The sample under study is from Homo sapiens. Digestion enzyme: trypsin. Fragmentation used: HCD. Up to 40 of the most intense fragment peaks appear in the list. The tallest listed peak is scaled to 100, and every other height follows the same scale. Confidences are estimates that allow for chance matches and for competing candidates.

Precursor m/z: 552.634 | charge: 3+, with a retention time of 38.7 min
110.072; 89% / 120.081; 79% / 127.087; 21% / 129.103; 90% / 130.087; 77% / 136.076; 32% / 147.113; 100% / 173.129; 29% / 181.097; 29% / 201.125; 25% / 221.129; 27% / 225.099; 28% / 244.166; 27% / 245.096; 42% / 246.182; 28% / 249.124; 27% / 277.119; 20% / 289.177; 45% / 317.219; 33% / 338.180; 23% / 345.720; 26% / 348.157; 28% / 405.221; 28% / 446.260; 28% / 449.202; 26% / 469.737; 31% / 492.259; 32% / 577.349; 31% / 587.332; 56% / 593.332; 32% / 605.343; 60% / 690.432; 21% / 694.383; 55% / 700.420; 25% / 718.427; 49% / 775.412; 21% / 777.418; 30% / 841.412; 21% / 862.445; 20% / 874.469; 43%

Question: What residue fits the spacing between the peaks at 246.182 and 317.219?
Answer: It works out to 71.037, which fits alanine (A) (residue mass 71.037).

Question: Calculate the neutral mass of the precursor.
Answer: A neutral mass of 1654.880 Da follows from (m/z − 1.00728) × 3.

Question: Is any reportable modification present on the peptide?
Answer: Yes, the peptide carries oxidation on M9.

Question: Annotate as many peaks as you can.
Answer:
  147.113 y1
  246.182 y2
  317.219 y3
  446.260 y4
  593.332 y5
  694.383 y6
  841.412 y7
  469.737 y8++
  405.221 b4
  492.259 b5
  605.343 b6
  718.427 b7
  129.103 y1-H2O
  130.087 y1-NH3
  777.418 y7-CH4SO
  874.469 y8-CH4SO
  587.332 b6-H2O
  700.420 b7-H2O
  127.087 a2
  577.349 a6
  690.432 a7
  173.129 int. SI-CO
  201.125 int. SI
  221.129 int. TF-CO
  225.099 int. HS
  245.096 int. PM[+15.9949]
  249.124 int. TF
  277.119 int. FE
  338.180 int. IHS
  348.157 int. FEA
  449.202 int. TFEA
  110.072 imm(H)
  120.081 imm(F)

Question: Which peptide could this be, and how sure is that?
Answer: GPIHSILPM[+15.9949]TFEAVK
Reliability: high, 99%

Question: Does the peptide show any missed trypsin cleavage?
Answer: None were missed.